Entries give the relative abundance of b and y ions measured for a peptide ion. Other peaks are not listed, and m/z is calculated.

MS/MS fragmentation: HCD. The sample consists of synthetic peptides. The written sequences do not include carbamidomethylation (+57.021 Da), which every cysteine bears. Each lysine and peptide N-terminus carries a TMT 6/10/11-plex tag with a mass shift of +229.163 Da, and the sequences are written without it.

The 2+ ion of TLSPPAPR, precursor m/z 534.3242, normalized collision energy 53
#1 175.119   392 = y1
#2 269.161   21 = y5²⁺
#3 272.172   299 = y2
#4 331.218   691 = b1
#5 343.209   41 = y3
#6 440.262   134 = y4
#7 444.302   546 = b2
#8 531.334   1000 = b3
#9 537.314   237 = y5
#10 624.346   62 = y6
#11 628.387   21 = b4
#12 737.430   31 = y7

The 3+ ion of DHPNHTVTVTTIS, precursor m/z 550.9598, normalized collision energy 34
#1 106.050   194 = y1
#2 110.071   250 = imm H
#3 219.134   222 = y2
#4 345.197   528 = b1
#5 415.709   361 = b5²⁺
#6 466.233   778 = b6²⁺
#7 482.256   500 = b2
#8 515.767   833 = b7²⁺
#9 566.291   1000 = b8²⁺
#10 615.825   361 = b9²⁺
#11 666.349   139 = b10²⁺
#12 693.352   167 = b4
#13 716.873   83 = b11²⁺
#14 830.411   111 = b5

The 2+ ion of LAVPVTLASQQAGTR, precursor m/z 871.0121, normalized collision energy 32
#1 175.119   40 = y1
#2 333.188   10 = y3
#3 343.254   250 = b1
#4 404.225   20 = y4
#5 414.291   680 = b2
#6 513.360   930 = b3
#7 610.413   10 = b4
#8 614.836   20 = y12²⁺
#9 660.342   10 = y6
#10 709.481   50 = b5
#11 747.374   30 = y7
#12 810.529   40 = b6
#13 818.411   50 = y8
#14 923.613   30 = b7
#15 931.496   40 = y9
#16 994.650   30 = b8
#17 1032.543   70 = y10
#18 1081.682   20 = b9
#19 1131.612   30 = y11
#20 1228.664   1000 = y12
#21 1327.733   120 = y13
#22 1337.799   10 = b11
#23 1398.770   180 = y14
#24 1566.905   10 = b14

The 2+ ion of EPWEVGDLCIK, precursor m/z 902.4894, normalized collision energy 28
#1 359.213   1000 = b1
#2 376.276   270 = y1
#3 456.266   40 = b2
#4 489.360   80 = y2
#5 642.345   60 = b3
#6 649.390   130 = y3
#7 723.387   290 = y10²⁺
#8 762.474   390 = y4
#9 771.387   220 = b4
#10 870.456   180 = b5
#11 877.501   40 = y5
#12 927.477   30 = b6
#13 934.523   290 = y6
#14 1033.591   160 = y7
#15 1042.504   250 = b7
#16 1155.588   50 = b8
#17 1162.634   80 = y8
#18 1315.619   40 = b9
#19 1348.713   20 = y9
#20 1428.703   40 = b10
#21 1445.766   370 = y10

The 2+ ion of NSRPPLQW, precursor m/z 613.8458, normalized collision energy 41
#1 205.097   130 = y1
#2 333.156   87 = y2
#3 342.703   43 = b4²⁺
#4 344.213   457 = b1
#5 391.230   65 = b5²⁺
#6 431.245   326 = b2
#7 447.772   130 = b6²⁺
#8 511.801   152 = b7²⁺
#9 543.293   109 = y4
#10 587.346   174 = b3
#11 640.345   1000 = y5
#12 781.452   43 = b5
#13 796.446   43 = y6
#14 883.478   652 = y7

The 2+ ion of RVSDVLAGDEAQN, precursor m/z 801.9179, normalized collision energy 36
#1 133.061   90 = y1
#2 261.119   70 = y2
#3 386.271   50 = b1
#4 450.279   110 = b6²⁺
#5 485.798   80 = b7²⁺
#6 514.309   40 = b8²⁺
#7 571.822   1000 = b9²⁺
#8 636.343   550 = b10²⁺
#9 671.862   210 = b11²⁺
#10 687.399   280 = b4
#11 735.891   230 = b12²⁺
#12 786.467   60 = b5
#13 899.551   40 = b6
#14 970.588   50 = b7
#15 1142.637   130 = b9
#16 1271.679   90 = b10

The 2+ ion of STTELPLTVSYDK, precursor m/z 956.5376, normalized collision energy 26
#1 317.202   130 = b1
#2 376.276   780 = y1
#3 418.250   80 = b2
#4 491.303   110 = y2
#5 519.298   80 = b3
#6 576.329   20 = y8²⁺
#7 632.871   20 = y9²⁺
#8 648.340   480 = b4
#9 654.366   70 = y3
#10 741.398   290 = y4
#11 761.424   1000 = b5
#12 840.466   110 = y5
#13 858.477   40 = b6
#14 941.514   170 = y6
#15 971.561   110 = b7
#16 1054.598   60 = y7
#17 1072.609   100 = b8
#18 1151.651   950 = y8
#19 1171.677   110 = b9
#20 1258.709   50 = b10
#21 1264.735   180 = y9
#22 1393.778   70 = y10
#23 1494.825   60 = y11
#24 1536.799   300 = b12